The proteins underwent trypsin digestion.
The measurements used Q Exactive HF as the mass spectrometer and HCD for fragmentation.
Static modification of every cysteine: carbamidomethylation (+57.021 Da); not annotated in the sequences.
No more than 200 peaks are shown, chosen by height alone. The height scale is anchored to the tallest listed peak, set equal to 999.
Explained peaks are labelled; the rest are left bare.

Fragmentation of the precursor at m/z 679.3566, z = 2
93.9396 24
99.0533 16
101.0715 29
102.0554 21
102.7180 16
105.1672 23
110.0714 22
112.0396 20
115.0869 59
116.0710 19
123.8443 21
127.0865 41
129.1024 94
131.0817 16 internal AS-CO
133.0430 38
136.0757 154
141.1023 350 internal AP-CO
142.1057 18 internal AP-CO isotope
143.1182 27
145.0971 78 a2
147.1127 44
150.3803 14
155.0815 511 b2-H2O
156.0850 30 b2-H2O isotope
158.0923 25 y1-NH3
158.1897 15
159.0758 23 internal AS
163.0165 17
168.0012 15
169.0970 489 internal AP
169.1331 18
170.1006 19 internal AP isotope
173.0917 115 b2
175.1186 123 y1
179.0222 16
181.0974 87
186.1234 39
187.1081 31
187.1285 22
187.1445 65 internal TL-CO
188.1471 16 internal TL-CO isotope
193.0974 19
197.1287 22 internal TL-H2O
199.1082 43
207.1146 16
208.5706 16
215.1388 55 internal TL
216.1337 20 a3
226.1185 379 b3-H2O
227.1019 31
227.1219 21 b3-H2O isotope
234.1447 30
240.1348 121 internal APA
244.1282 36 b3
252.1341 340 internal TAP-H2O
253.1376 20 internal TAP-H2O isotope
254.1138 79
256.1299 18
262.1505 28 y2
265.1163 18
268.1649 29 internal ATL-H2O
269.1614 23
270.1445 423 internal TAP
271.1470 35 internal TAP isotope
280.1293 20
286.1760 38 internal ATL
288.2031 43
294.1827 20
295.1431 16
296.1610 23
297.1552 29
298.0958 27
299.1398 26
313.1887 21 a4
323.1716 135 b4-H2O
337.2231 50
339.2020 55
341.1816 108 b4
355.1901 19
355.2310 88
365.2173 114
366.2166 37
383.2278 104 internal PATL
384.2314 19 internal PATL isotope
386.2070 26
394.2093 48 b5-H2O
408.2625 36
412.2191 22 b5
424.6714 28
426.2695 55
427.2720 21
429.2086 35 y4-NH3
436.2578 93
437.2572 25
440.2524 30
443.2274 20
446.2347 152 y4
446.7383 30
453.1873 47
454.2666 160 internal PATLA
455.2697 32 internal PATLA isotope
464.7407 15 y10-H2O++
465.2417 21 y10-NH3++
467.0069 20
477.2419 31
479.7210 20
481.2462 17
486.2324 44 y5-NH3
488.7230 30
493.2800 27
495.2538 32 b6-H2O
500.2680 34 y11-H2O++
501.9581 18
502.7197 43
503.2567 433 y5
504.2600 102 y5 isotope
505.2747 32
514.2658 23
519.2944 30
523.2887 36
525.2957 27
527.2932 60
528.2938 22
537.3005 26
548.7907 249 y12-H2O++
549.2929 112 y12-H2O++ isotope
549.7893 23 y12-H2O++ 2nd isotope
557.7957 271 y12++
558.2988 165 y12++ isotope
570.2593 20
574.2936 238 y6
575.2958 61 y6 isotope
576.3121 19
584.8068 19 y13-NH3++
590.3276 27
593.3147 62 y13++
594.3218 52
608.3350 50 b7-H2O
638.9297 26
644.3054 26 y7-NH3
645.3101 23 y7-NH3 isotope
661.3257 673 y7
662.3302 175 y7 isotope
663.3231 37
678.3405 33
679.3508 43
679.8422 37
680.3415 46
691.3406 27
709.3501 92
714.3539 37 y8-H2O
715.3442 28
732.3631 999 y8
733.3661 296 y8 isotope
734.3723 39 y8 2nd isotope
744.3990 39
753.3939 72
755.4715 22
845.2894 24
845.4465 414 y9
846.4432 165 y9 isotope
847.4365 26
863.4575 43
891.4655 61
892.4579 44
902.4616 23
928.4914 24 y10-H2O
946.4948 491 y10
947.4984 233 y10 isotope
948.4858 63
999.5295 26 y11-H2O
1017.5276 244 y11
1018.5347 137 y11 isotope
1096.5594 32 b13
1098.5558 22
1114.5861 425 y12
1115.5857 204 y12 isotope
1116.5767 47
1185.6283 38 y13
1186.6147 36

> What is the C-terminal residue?
Arginine, i.e. R.

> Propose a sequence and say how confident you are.
ATAPATLASAGPSSR
Estimated confidence: secure, 99%

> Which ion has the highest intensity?
It is y8 at m/z 732.3631: the last 8 residues (ASAGPSSR), charge 1+.

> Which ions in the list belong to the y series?
y1, y2, y4, y5, y6, y7, y8, y9, y10, y11, y12 and y13.